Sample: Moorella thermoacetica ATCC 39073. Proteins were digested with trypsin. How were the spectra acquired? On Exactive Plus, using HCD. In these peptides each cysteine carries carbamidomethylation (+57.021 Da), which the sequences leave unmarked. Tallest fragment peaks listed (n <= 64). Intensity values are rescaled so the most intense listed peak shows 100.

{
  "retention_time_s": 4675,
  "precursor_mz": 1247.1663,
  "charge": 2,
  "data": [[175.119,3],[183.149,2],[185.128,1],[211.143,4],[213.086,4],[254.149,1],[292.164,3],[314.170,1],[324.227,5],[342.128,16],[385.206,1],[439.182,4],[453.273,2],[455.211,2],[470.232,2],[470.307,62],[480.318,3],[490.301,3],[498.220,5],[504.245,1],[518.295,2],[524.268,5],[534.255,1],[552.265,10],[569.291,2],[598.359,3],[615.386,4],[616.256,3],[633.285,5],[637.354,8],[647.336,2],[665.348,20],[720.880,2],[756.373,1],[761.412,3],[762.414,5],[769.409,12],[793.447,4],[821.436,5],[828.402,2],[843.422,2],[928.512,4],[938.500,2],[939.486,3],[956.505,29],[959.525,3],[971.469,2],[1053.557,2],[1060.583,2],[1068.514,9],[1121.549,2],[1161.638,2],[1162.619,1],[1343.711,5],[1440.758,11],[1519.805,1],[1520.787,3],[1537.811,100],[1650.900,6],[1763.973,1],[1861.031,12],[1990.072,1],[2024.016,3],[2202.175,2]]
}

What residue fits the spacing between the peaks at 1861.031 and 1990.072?
Delta = 129.041; match: glutamate (E) (residue mass 129.043).

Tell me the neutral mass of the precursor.
The m/z less the proton mass (1.00728), all multiplied by 2, is 2492.318 Da.

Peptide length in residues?
22 amino acid residues.

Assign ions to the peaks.
175.119 y1, 470.307 y4, 959.525 y9, 1060.583 y10, 1343.711 y12, 1440.758 y13, 720.880 y13++, 1537.811 y14, 769.409 y14++, 1650.900 y15, 1763.973 y16, 1861.031 y17, 1990.072 y18, 292.164 b2, 504.245 b4, 633.285 b5, 843.422 b7, 956.505 b8, 1053.557 b9, 2024.016 b18, 1519.805 y14-H2O, 1520.787 y14-NH3, 616.256 b5-NH3, 938.500 b8-H2O, 939.486 b8-NH3, 928.512 a8, 183.149 PL-CO internal, 211.143 PL internal, 213.086 PD internal, 324.227 PLL internal, 342.128 PDE internal, 439.182 PDEP internal, 455.211 DEPL internal, 552.265 PDEPL internal, 615.386 PLLPPP internal, 665.348 PDEPLL internal

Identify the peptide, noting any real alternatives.
YKPDEPLLPPPWTGFIGDPVVR
Chance of being right: 99%
Lower-ranked matches: none
Another precursor seems to contribute: ALEALEEIKYPASWADAVDEAAATVTEEPEFIQK (3+, m/z 1245.62): 185.128 b2, 314.170 b3, 385.206 b4, 756.373 b7, 761.412 y6